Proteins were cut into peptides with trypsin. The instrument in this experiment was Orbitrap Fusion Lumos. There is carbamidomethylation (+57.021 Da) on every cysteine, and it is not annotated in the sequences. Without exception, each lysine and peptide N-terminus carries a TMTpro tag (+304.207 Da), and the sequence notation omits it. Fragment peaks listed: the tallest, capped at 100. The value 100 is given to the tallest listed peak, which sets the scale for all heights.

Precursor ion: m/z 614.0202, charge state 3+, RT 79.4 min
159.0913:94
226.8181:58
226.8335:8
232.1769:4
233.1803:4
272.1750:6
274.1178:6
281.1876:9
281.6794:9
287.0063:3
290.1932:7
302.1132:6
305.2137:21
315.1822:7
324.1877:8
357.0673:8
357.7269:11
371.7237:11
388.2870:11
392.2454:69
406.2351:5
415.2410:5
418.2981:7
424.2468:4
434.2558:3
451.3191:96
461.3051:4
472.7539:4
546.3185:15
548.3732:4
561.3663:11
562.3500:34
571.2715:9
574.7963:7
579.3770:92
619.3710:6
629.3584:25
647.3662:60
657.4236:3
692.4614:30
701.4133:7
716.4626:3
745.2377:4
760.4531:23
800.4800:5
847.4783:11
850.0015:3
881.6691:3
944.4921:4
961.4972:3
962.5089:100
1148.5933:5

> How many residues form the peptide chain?
Length: 11 residues.

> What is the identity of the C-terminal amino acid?
Lysine, symbol K.

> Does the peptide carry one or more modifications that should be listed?
No, none to report.

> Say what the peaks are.
159.0913	immonium W
274.1178	internal DW-CO
281.6794	y2-NH3 2+
290.1932	y2 2+
302.1132	internal DW
305.2137	cleaved tag
392.2454	b1
451.3191	y1
461.3051	a2
546.3185	b3
561.3663	y2-H2O
562.3500	y2-NH3
571.2715	internal PGTLSD
579.3770	y2
619.3710	a4
629.3584	b4-H2O
647.3662	b4
692.4614	y3
760.4531	b5
847.4783	b6
944.4921	b7-H2O
962.5089	b7
1148.5933	b8

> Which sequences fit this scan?
SPGTLSDWLQK - very high

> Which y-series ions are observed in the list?
y1, y2 and y3.